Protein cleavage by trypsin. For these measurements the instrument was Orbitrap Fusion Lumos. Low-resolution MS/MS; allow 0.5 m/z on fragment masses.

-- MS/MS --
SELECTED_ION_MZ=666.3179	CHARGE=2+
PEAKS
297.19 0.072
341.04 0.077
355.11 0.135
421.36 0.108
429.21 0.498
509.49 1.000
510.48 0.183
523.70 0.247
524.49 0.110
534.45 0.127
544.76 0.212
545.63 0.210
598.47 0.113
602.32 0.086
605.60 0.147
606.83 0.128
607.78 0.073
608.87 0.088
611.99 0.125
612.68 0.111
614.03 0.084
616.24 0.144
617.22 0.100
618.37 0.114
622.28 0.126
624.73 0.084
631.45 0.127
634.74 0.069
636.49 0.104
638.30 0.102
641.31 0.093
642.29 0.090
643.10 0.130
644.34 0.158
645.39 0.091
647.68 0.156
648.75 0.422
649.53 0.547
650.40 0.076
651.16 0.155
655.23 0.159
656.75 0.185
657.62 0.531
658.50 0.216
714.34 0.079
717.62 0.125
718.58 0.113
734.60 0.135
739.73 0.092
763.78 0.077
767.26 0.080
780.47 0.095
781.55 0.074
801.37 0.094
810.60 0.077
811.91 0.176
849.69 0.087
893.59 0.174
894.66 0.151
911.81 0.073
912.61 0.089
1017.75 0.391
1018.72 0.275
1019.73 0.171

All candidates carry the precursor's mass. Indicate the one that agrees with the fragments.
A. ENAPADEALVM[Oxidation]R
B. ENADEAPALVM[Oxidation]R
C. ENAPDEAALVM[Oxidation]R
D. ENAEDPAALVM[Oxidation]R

Best fit: A

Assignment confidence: 99%
Interpreted peaks: 421.36 [y3], 534.45 [y4], 605.60 [y5], 734.60 [y6], 849.69 [y7], 1017.75 [y9], 509.49 [y9 2+], 598.47 [b6], 911.81 [b9], 297.19 [b3-H2O], 780.47 [b8-H2O], 893.59 [b9-H2O], 657.62 [prec-H2O 2+], 1018.72 [y9 isotope]